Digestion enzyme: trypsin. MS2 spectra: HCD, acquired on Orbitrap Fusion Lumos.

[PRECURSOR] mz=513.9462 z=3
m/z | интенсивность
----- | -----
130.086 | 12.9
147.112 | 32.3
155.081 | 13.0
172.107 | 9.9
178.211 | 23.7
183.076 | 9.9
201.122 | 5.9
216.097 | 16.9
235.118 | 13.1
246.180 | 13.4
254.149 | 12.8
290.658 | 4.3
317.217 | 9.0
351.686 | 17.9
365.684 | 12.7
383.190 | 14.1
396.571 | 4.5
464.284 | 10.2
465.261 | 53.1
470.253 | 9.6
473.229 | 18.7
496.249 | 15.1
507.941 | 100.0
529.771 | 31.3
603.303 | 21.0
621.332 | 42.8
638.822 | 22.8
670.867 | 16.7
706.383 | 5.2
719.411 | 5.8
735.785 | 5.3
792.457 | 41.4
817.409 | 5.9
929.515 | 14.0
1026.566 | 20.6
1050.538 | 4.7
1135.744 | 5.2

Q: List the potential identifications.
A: QAVTNPHNTLFAVK (confidence 99%)

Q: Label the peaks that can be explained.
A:
130.086,y1-NH3+
147.112,y1+
172.107,a2+
183.076,b2-NH3+
201.122,internal VT
216.097,internal TN
235.118,internal PH
246.180,y2+
317.217,y3+
365.684,b7-H2O++
383.190,b4-NH3+
464.284,y4+
465.261,y8++
473.229,b9-H2O++
496.249,b5-H2O+
507.941,parent-H2O+++
529.771,b10-H2O++
603.303,b11-H2O++
621.332,y11++
638.822,b12-H2O++
670.867,y12++
706.383,y13++
792.457,y7+
929.515,y8+
1026.566,y9+

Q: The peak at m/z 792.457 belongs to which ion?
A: The peak at m/z 792.457 is the ion y7+, which here means the last 7 residues (NTLFAVK), charge 1+.

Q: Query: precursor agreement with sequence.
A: Compared with the calculated m/z (513.9475), the error amounts to -2.4 ppm.